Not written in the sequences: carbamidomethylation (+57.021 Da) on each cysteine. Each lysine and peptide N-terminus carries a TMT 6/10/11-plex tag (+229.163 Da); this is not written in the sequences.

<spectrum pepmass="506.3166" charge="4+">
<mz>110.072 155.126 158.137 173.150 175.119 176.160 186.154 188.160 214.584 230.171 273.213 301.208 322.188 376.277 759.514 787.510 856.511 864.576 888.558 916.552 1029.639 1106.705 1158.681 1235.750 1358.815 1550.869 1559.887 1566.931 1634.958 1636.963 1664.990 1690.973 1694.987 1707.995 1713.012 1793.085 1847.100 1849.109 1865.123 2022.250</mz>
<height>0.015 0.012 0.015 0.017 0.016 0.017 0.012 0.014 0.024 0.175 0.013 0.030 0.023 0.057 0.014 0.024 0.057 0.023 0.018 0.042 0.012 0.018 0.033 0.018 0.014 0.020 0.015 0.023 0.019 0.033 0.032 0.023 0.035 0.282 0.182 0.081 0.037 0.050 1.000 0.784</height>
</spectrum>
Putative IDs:
1. AKEELEKMK | probable, 90%
Mods: only the fixed ones
Bond coverage: 6 of 8
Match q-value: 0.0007
Protein match: MICOS complex subunit MIC60 (IMMT, Q16891)
Position in protein: 298-306
Species: Homo sapiens
Residues the ladder does not order: K2-E3, K7-M8
Explained peaks:
230.171: cleaved tag
273.213: a1
301.208: b1
376.277: y1
759.514: a3
787.510: b3
864.576: y3
888.558: a4
916.552: b4
1029.639: b5
1106.705: y5
1158.681: b6
1235.750: y6
2022.250: parent

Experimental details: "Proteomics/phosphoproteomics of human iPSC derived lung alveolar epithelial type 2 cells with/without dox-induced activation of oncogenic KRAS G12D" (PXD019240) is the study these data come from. Material from Homo sapiens was analysed. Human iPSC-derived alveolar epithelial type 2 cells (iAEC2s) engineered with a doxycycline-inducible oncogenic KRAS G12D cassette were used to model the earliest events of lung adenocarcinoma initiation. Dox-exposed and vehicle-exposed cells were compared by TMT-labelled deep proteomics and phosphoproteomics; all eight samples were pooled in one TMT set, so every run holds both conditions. Sample conditions: strain: iPSC line with NKX2-1 GFP and SFTPC tdTomato reporters; material: iPSC-derived alveolar epithelial type 2 cells; genotype: doxycycline-inducible KRAS G12D in AAVS1; extract: whole proteome; tmt mix: doxycycline vs vehicle. The sample was digested using trypsin. Source instrument: Q Exactive HF-X. The peak lists were processed by MaxQuant, which moves fragments of known charge to their 1+ m/z.